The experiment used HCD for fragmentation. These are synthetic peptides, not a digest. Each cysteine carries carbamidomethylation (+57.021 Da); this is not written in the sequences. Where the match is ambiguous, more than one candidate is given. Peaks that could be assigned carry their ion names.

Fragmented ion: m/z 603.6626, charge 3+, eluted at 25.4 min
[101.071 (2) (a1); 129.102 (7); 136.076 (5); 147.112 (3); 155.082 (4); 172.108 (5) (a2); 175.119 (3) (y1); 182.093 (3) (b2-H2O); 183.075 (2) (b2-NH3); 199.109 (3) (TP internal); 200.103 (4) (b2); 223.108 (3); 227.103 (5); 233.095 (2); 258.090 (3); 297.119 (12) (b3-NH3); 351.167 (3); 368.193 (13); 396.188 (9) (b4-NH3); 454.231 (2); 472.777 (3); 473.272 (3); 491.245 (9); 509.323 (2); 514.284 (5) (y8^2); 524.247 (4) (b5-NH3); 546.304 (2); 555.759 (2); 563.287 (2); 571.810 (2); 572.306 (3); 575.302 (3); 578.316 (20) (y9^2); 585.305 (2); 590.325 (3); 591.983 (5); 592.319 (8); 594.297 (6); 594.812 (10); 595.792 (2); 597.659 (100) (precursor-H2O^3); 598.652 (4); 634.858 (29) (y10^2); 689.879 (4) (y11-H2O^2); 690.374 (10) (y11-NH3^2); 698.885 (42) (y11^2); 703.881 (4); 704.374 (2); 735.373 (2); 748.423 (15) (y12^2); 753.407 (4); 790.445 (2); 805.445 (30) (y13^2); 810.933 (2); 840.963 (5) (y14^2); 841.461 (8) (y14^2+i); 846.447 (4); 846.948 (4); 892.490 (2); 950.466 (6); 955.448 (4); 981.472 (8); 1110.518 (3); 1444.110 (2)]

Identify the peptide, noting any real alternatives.
1. QANVQIQEIQRTPQR (confident, 99%)